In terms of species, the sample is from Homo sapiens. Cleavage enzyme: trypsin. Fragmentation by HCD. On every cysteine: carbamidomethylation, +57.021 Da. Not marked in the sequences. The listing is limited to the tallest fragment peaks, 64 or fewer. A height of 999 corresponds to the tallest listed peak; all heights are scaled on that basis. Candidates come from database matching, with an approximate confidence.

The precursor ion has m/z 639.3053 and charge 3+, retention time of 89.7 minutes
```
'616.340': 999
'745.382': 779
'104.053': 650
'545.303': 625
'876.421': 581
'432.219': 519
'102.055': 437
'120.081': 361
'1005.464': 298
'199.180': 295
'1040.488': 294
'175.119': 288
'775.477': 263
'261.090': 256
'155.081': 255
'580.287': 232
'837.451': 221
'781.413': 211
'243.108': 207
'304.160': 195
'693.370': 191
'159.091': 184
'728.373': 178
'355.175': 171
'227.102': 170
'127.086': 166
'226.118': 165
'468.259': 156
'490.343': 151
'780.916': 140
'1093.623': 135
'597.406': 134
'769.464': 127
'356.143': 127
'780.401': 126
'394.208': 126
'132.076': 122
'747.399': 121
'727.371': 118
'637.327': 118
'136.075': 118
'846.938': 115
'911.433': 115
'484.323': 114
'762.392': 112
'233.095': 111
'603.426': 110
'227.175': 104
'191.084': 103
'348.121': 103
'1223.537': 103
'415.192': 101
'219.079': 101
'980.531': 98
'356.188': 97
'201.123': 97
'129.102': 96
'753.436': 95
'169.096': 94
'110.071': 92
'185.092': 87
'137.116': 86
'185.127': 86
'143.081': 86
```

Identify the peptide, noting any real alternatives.
GPAPAWLSMEMEALQER (prob. 0.99)

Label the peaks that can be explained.
y1 (175.119) | y2 (304.160) | y3 (432.219) | y4 (545.303) | y5 (616.340) | y6 (745.382) | y7 (876.421) | y8 (1005.464) | y10 (1223.537) | b2 (155.081) | b3 (226.118) | b5 (394.208) | b6 (580.287) | b7 (693.370) | b8 (780.401) | b9 (911.433) | b10 (1040.488) | y3-NH3 (415.192) | y6-H2O (727.371) | b8-H2O (762.392) | a2 (127.086) | PA internal (169.096) | AL internal (185.127) | SM-CO internal (191.084) | LS internal (201.123) | SM internal (219.079) | ME-CO internal (233.095) | ME internal (261.090) | SME internal (348.121) | PAW internal (355.175) | PAWL internal (468.259) | Imm-E (102.055) | Imm-M (104.053) | Imm-W (159.091)